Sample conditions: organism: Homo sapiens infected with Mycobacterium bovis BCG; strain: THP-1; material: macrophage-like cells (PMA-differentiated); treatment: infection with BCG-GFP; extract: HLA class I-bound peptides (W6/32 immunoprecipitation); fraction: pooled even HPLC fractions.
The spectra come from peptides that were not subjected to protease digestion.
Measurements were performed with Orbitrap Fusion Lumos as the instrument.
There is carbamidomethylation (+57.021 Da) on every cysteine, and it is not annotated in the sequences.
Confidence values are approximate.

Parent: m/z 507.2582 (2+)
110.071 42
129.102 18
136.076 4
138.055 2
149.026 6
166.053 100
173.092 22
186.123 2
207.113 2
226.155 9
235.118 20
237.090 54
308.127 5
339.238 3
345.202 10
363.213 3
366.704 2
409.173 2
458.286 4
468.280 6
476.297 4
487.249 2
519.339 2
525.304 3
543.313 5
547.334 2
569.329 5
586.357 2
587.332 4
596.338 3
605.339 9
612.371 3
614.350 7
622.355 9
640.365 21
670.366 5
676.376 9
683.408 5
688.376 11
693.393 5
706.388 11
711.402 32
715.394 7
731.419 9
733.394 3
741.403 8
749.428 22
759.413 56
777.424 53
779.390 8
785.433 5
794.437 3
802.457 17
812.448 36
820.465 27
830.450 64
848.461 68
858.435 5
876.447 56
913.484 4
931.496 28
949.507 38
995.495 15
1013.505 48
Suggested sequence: HPKIETAAM[Oxidation]
Match confidence: secure
Mods: oxidation on M9
Theoretical neutral mass: 1012.5012 Da
Mass error: +0.7 ppm
Share of listed intensity explained: 75%
Bonds covered: 8 of 8
Protein match: Prolow-density lipoprotein receptor-related protein 1 (LRP1, Q07954)
Residues: 4023-4031
Order not shown by the fragments: none
Marked peaks:
166.053	y1
237.090	y2
308.127	y3
409.173	y4
779.390	y7
876.447	y8
235.118	b2
363.213	b3
476.297	b4
605.339	b5
706.388	b6
777.424	b7
848.461	b8
173.092	y2-CH4SO
715.394	y7-CH4SO
812.448	y8-CH4SO
858.435	y8-H2O
345.202	b3-H2O
458.286	b4-H2O
587.332	b5-H2O
688.376	b6-H2O
759.413	b7-H2O
830.450	b8-H2O
749.428	a7
820.465	a8
1013.505	prec
226.155	internal PK
339.238	internal PKI
468.280	internal PKIE
569.329	internal PKIET
640.365	internal PKIETA
110.071	imm H